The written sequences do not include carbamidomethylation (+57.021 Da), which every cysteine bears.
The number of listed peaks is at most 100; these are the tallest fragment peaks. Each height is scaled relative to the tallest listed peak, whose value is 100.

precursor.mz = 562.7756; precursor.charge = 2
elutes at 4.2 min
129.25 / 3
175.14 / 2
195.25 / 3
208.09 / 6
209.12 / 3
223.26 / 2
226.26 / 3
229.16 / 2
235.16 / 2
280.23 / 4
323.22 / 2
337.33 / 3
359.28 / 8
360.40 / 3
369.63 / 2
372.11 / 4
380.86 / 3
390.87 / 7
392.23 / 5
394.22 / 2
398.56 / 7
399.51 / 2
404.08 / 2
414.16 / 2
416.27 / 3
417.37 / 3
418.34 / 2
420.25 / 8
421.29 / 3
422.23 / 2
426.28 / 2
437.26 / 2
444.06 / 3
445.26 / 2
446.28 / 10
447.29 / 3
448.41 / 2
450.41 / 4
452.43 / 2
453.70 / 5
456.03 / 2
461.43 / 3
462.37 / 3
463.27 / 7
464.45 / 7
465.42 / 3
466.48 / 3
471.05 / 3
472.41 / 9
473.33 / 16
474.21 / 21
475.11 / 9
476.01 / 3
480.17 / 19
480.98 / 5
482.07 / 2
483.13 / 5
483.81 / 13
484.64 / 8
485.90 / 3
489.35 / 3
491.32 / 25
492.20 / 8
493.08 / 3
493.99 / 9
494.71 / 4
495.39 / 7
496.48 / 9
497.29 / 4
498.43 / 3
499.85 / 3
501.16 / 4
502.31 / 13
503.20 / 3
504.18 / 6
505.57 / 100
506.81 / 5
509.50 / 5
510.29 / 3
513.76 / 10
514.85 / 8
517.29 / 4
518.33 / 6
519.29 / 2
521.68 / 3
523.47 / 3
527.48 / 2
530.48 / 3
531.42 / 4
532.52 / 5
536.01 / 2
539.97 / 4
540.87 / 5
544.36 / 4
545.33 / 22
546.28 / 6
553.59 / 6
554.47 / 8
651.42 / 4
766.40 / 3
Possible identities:
- DPQGRPDSPR (90%)
Theoretical neutral mass: 1123.5370 Da | Mass error: -0.3 ppm | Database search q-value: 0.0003 | Observed mass: 1123.537 Da | Residues the ladder does not order: P2-P6, S8-P9
Peaks accounted for:
y1	175.14
y3	359.28
y4	474.21
y9++	505.57
b6	651.42
y9-H2O++	496.48
b2-H2O	195.25
b3-H2O	323.22
y4 13C	475.11

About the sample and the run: Sample species: Homo sapiens. The sample: material: cerebrospinal fluid; clinical group: preeclampsia. Digest: trypsin. Spectra were acquired on Orbitrap Fusion Lumos. Fragment masses are of low resolution, good to about 0.5 m/z.